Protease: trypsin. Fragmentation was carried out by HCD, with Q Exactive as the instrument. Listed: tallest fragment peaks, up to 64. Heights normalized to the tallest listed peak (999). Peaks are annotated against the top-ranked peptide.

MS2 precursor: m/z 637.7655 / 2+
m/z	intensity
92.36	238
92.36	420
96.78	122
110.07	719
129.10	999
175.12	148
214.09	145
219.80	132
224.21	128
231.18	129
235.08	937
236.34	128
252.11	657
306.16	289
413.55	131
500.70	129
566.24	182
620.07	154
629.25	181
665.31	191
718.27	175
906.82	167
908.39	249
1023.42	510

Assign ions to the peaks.
y1 +R at 175.12; y2 +M at 306.16; y4 +ME at 566.24; y5 +V at 665.31; y7 +NE at 908.39; y8 +D at 1023.42; b2 +NH at 252.11; b2-NH3 at 235.08; p-NH3^2 at 629.25; imm(H) at 110.07

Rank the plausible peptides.
  NHDNEVMEMR | 99%

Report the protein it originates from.
Keratin, type I cytoskeletal 18 isoform X1 (LOC106566972, A0A1S3LJY3), residues 223 to 232; it is shared, with other genes numbering 1.

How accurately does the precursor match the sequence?
Referenced to the computed m/z of 637.7663, the error is -1.2 ppm.

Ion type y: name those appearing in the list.
y1, y2, y4, y5, y7 and y8.